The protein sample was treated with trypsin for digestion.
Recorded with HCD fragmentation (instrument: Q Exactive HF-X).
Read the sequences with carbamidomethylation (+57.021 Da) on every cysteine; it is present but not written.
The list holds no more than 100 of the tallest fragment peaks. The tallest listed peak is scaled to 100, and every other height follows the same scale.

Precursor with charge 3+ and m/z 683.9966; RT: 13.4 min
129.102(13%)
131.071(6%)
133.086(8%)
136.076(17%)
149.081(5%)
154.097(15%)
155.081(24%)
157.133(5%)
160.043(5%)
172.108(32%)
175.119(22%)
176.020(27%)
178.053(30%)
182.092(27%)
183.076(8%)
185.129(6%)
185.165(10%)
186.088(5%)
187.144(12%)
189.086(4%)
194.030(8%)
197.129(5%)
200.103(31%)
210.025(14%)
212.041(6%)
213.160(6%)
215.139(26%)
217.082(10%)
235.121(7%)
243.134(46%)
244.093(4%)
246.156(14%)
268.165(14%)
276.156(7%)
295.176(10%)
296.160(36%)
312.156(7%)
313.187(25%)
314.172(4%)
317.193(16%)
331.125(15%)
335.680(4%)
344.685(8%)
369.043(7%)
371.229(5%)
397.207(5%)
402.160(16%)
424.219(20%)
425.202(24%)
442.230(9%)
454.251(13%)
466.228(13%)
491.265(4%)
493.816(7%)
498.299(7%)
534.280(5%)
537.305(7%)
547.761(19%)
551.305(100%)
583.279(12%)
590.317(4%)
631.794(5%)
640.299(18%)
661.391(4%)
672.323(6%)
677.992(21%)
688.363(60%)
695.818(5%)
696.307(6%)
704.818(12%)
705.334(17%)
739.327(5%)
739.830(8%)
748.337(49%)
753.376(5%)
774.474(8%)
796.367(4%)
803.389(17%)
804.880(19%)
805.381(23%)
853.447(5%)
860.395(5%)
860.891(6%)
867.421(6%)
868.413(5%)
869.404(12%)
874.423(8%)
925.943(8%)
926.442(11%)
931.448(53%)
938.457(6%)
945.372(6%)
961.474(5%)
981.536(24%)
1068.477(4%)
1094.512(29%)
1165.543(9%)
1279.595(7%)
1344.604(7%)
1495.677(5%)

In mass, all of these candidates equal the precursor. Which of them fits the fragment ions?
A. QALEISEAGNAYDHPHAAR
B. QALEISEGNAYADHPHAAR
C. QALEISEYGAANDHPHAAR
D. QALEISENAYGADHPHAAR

D. The number of matched b and y ions is 21 for A, 22 for B, 21 for C and 27 for D.

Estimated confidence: almost certain, 99%
Peak identities:
ion	m/z
Y immonium	136.08
int. AL-CO	157.13
a2	172.11
y1	175.12
b2-H2O	182.09
b2-NH3	183.08
int. AL	185.13
int. NA	186.09
int. SE-CO	189.09
b2	200.10
int. LE-CO	215.14
int. SE	217.08
int. LE	243.13
int. EN	244.09
y2	246.16
y5 2+	276.16
b3-H2O	295.18
b3-NH3	296.16
b3	313.19
int. ALE	314.17
y3	317.19
int. SEN	331.13
y6 2+	344.69
int. SENA	402.16
b4-H2O	424.22
b4-NH3	425.20
b4	442.23
y4	454.25
y9 2+	466.23
y5-NH3	534.28
b5-H2O	537.31
y10 2+	547.76
y5	551.31
y11 2+	583.28
y12 2+	640.30
parent-H2O 3+	677.99
y6	688.36
y13-H2O 2+	695.82
y13-NH3 2+	696.31
y13 2+	704.82
y14-H2O 2+	739.33
y14-NH3 2+	739.83
y14 2+	748.34
b7-H2O	753.38
y15-NH3 2+	796.37
y7	803.39
y15 2+	804.88
y15 2+ 13C	805.38
y16-H2O 2+	860.40
y16-NH3 2+	860.89
b8-H2O	867.42
b8-NH3	868.41
y16 2+	869.40
y8	874.42
y17 2+	925.94
y17 2+ 13C	926.44
y9	931.45
b9-H2O	938.46
y10	1094.51
y11	1165.54
y12	1279.60
b13-H2O	1344.60
y14	1495.68